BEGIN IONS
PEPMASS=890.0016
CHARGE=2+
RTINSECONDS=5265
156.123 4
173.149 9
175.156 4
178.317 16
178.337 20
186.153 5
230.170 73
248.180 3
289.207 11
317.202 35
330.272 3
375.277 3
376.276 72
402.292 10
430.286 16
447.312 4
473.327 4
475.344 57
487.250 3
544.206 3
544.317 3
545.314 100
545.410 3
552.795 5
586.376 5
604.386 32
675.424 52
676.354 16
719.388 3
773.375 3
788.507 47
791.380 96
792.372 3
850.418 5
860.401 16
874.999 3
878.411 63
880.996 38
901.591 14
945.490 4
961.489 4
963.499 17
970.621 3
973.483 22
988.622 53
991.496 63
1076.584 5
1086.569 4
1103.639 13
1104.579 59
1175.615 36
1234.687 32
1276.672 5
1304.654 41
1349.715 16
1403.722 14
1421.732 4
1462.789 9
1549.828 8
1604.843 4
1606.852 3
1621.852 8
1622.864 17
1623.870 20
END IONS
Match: (+229.16)-SLDMDSIIAEVK(+229.16) - 99%
Molecular formula: C72[13C]8H137N15[15N]2O25S | Explained intensity: 86% | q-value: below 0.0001 | Protein's organism: Homo sapiens | Neutral mass: 1777.989 Da
Fragment ions: 230.170 (cleaved tag); 289.207 (a1); 317.202 (b1); 376.276 (y1); 402.292 (a2); 430.286 (b2); 475.344 (y2); 545.314 (b3); 586.376 (y3-H2O); 604.386 (y3); 675.424 (y4); 676.354 (b4); 773.375 (b5-H2O); 788.507 (y5); 791.380 (b5); 850.418 (a6); 860.401 (b6-H2O); 878.411 (b6); 880.996 (precursor-H2O++); 901.591 (y6); 963.499 (a7); 970.621 (y7-H2O); 973.483 (b7-H2O); 988.622 (y7); 991.496 (b7); 1076.584 (a8); 1086.569 (b8-H2O); 1104.579 (b8); 1175.615 (b9); 1234.687 (y9); 1276.672 (a10); 1304.654 (b10); 1349.715 (y10); 1403.722 (b11); 1462.789 (y11)

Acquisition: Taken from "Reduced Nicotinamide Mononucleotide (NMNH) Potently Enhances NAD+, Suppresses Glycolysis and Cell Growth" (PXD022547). The sample was obtained from Homo sapiens. The sample: material: cultured cells. Digestion of the proteins employed trypsin. Mass spectrometer: Orbitrap Fusion Lumos. Fragmentation method: HCD.